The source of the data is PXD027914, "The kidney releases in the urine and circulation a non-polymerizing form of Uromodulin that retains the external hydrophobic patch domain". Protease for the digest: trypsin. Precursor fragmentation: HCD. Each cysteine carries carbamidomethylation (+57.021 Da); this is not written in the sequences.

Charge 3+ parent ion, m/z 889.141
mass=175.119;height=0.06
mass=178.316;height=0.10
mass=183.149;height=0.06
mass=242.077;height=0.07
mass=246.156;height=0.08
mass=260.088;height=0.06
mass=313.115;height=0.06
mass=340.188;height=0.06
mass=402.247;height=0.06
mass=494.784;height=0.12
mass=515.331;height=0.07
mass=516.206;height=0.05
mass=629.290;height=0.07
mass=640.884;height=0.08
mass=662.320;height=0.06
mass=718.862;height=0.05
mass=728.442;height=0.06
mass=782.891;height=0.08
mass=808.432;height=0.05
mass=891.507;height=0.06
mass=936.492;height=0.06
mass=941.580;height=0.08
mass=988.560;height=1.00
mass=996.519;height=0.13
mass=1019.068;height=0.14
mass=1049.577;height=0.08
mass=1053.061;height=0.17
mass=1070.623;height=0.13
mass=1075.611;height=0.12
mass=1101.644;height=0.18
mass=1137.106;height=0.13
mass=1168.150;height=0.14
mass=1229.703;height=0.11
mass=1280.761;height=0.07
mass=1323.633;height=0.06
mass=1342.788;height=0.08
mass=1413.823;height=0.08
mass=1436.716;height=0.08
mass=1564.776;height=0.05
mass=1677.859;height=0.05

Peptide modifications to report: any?
Yes. To be listed: deamidation on N1.

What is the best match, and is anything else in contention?
1) N(+0.98)GSAGQLSQSAHLALQLPYNVLGLGR - very strong

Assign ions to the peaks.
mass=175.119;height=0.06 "y1"
mass=178.316;height=0.10 "?"
mass=183.149;height=0.06 "?"
mass=242.077;height=0.07 "b3-H2O"
mass=246.156;height=0.08 "?"
mass=260.088;height=0.06 "b3"
mass=313.115;height=0.06 "b4-H2O"
mass=340.188;height=0.06 "?"
mass=402.247;height=0.06 "y4"
mass=494.784;height=0.12 "y9(2+)"
mass=515.331;height=0.07 "y5"
mass=516.206;height=0.05 "b6"
mass=629.290;height=0.07 "b7"
mass=640.884;height=0.08 "?"
mass=662.320;height=0.06 "b14(2+)"
mass=718.862;height=0.05 "b15(2+)"
mass=728.442;height=0.06 "y7"
mass=782.891;height=0.08 "b16(2+)"
mass=808.432;height=0.05 "?"
mass=891.507;height=0.06 "y8"
mass=936.492;height=0.06 "?"
mass=941.580;height=0.08 "?"
mass=988.560;height=1.00 "y9"
mass=996.519;height=0.13 "?"
mass=1019.068;height=0.14 "y19(2+)"
mass=1049.577;height=0.08 "?"
mass=1053.061;height=0.17 "?"
mass=1070.623;height=0.13 "?"
mass=1075.611;height=0.12 "y20(2+)"
mass=1101.644;height=0.18 "y10"
mass=1137.106;height=0.13 "?"
mass=1168.150;height=0.14 "y22(2+)"
mass=1229.703;height=0.11 "y11"
mass=1280.761;height=0.07 "?"
mass=1323.633;height=0.06 "b14"
mass=1342.788;height=0.08 "y12"
mass=1413.823;height=0.08 "y13"
mass=1436.716;height=0.08 "b15"
mass=1564.776;height=0.05 "b16"
mass=1677.859;height=0.05 "b17"

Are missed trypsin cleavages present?
The peptide contains none.